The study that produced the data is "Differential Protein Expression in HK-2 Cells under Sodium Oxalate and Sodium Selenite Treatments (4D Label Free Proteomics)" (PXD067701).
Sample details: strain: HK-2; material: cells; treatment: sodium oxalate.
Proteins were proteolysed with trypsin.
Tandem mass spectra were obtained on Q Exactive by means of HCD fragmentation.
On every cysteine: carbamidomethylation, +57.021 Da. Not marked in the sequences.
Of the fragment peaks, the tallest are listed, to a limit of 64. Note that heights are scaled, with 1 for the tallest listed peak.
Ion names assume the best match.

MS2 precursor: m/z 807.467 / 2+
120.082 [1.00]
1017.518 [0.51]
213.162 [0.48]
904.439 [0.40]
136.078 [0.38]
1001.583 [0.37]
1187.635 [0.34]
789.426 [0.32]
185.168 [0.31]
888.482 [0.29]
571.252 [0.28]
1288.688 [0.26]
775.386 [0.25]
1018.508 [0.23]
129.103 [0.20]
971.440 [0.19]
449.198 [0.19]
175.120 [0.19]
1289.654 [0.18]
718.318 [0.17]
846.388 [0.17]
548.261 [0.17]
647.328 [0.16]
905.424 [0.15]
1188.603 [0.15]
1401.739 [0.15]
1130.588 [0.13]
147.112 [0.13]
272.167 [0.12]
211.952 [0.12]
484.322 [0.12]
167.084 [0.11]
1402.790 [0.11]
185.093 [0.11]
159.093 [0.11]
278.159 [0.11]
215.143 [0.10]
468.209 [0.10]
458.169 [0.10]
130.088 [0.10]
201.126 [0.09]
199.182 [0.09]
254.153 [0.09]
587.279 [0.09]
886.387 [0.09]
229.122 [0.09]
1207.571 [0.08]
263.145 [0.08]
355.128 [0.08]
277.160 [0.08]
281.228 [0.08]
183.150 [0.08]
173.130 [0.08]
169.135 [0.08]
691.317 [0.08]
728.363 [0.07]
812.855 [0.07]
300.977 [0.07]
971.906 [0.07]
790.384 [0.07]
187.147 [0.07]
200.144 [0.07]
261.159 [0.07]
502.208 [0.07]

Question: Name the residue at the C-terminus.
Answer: R, that is, arginine.

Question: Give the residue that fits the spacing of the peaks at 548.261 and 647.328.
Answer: The spacing comes out at 99.067. That corresponds to valine (V), residue mass 99.068.

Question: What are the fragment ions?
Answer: y1 at 175.120, y3 at 449.198, y4 at 548.261, y5 at 647.328, y6 at 775.386, y7 at 904.439, y8 at 1017.518, y9 at 1130.588, y10 at 1187.635, y11 at 1288.688, y12 at 1401.739, b2 at 213.162, b5 at 484.322, a2 at 185.168

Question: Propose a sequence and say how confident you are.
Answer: {"IVLTGILEQVVNCR": "99%"}